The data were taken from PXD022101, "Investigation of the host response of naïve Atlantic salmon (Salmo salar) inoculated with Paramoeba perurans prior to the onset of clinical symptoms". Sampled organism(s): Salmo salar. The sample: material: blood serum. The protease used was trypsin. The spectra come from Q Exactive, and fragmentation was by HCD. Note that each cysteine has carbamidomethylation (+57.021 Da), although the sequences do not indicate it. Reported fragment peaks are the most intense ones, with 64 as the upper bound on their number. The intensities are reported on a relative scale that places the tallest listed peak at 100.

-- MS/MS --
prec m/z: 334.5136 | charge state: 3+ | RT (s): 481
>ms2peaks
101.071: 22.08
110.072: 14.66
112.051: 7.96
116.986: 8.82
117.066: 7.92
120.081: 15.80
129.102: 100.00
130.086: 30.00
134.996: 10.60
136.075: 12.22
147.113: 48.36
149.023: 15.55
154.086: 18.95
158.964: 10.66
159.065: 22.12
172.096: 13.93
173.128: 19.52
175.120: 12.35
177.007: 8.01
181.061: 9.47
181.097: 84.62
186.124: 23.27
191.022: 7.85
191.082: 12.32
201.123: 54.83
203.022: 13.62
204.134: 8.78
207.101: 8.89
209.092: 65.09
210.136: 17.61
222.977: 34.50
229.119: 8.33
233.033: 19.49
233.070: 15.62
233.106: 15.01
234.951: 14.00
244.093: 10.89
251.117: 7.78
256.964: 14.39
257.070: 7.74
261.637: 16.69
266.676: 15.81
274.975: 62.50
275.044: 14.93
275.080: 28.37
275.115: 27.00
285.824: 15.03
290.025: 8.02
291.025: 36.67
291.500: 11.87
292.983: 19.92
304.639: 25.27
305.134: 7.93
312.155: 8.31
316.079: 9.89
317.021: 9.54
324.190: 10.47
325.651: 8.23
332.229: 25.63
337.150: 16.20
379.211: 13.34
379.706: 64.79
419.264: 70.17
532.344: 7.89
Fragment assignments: y1-H2O = 129.102; y4 = 419.264; b2-H2O = 209.092; y7-NH3++ = 379.706; y1 = 147.113; y1-NH3 = 130.086; y3 = 332.229; Q immonium = 101.071; y4++ = 210.136; b3-H2O = 337.150; y5++ = 266.676; y7-H2O++ = 379.211; y8+++ = 291.500; y6++ = 324.190; y5 = 532.344
Ranking:
1) EPQDLSGKK	0.99
Formula: C42H72N12O16
Calculated monoisotopic mass: 1000.5189 Da
Mass error: +0.0 ppm
Share of listed intensity explained: 37%
Bonds covered: 6 of 8
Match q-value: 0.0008
Protein match: Pentraxin family member (CRP, B5X672)
Position in protein: 24-32
Taxon: Salmo salar
Measured neutral mass: 1000.519 Da